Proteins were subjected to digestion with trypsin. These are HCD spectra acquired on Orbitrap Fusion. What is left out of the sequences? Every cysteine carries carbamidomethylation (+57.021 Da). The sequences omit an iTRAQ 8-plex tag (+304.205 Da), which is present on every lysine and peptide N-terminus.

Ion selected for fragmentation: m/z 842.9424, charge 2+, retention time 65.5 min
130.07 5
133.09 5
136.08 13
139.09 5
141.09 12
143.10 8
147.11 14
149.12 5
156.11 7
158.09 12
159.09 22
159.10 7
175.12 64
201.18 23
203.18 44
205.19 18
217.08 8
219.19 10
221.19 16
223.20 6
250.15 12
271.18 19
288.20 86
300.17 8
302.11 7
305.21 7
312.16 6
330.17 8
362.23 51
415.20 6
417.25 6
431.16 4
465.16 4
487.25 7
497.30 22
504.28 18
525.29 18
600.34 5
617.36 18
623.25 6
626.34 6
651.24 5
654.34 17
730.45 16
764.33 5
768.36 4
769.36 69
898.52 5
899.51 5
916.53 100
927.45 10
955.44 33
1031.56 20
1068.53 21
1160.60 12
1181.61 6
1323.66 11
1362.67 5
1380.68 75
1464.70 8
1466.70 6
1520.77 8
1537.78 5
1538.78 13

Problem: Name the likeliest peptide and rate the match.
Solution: GYEDWLLSEIR (99%)

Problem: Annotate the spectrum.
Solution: 916.53 y7 | 288.20 y2 | 769.36 b4 | 175.12 y1 | 955.44 b5 | 497.30 a2 | 159.09 Imm-W | 1068.53 b6 | 1031.56 y8 | 271.18 y2-NH3 | 525.29 b2 | 617.36 y5 | 504.28 y4 | 654.34 b3 | 730.45 y6 | 136.08 Imm-Y | 1160.60 y9 | 158.09 y1-NH3 | 1323.66 y10 | 927.45 a5 | 330.17 internal-LSE | 217.08 internal-SE | 300.17 internal-WL | 487.25 y4-NH3 | 302.11 internal-DW | 417.25 y3 | 1181.61 b7 | 312.16 internal-LSE-H2O | 415.20 internal-DWL | 626.34 a3 | 899.51 y7-NH3 | 898.52 y7-H2O | 600.34 y5-NH3 | 431.16 internal-EDW